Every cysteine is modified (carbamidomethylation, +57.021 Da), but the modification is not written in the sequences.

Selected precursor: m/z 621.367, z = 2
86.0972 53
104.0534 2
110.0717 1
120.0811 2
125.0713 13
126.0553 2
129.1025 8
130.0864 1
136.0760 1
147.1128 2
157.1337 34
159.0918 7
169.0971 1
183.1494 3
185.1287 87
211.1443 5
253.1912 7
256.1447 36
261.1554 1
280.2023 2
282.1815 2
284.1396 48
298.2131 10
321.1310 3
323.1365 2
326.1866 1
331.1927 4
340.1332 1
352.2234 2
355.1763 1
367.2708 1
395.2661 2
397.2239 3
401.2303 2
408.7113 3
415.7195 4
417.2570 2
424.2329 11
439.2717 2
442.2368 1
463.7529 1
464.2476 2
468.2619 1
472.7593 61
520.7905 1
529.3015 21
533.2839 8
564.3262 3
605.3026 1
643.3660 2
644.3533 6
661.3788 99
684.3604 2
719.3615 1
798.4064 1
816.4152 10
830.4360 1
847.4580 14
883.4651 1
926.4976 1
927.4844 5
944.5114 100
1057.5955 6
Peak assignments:
ion	m/z
y1	147.11
y2	261.16
y3	417.26
y4	564.33
y5	661.38
y5^2	331.19
y6	847.46
y6^2	424.23
y7	944.51
y7^2	472.76
y8	1057.60
y8^2	529.30
b2	185.13
b3	298.21
b4	395.27
y1-18	129.10
y1-17	130.09
y5-17	644.35
y6-17	830.44
y6-17^2	415.72
y7-17	927.48
y7-17^2	464.25
y8-17^2	520.79
b3-18	280.20
a2	157.13
a4	367.27
int LP-28	183.15
int LP	211.14
int PW-28	256.14
int PW	284.14
int LPW	397.22
int PFR	401.23
int PWPFR	684.36
int PWPFRN	798.41
imm(L/I)	86.10
imm(F)	120.08
imm(W)	159.09
Possible identities:
1) ALLPWPFRNK (0.90)
Elemental formula: C61H92N16O12; Calculated monoisotopic mass: 1240.7081 Da; Matched intensity: 90%; Species: Homo sapiens; Observed mass: 1240.719 Da

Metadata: Sample source (organism): Homo sapiens. Sample details: material: glioblastoma cell line cells. Precursor fragmentation: HCD.